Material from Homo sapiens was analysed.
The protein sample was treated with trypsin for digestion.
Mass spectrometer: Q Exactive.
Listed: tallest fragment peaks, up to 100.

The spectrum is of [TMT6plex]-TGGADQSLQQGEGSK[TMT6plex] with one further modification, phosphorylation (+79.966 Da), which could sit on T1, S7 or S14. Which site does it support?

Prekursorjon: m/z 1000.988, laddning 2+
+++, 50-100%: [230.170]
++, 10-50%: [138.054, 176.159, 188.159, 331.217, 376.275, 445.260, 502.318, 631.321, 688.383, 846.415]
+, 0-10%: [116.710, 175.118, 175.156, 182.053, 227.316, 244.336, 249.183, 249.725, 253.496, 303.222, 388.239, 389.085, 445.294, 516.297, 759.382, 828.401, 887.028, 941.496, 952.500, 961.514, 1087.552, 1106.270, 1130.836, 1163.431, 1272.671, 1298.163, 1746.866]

Modification site S14, peptide [TMT6plex]-TGGADQSLQQGEGS[Phospho]K[TMT6plex]. b7+ at 846.415 and b9+ at 1087.552 can be matched with the modification on S14, but not with it on S7. Ion evidence (b1+ at 331.217, b5+ at 631.321 and b7+ at 846.415) fits S14, not T1.

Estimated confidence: 99%
Ions assigned: 230.170 -> tag ion, 303.222 -> a1+, 331.217 -> b1+, 376.275 -> y1+, 388.239 -> b2+, 445.260 -> b3+, 445.294 -> y2-H3PO4+, 502.318 -> y3-H3PO4+, 516.297 -> b4+, 631.321 -> b5+, 688.383 -> y5-H3PO4+, 759.382 -> b6+, 828.401 -> b7-H2O+, 846.415 -> b7+, 941.496 -> b8-H2O+, 1087.552 -> b9+, 1272.671 -> y10-H3PO4+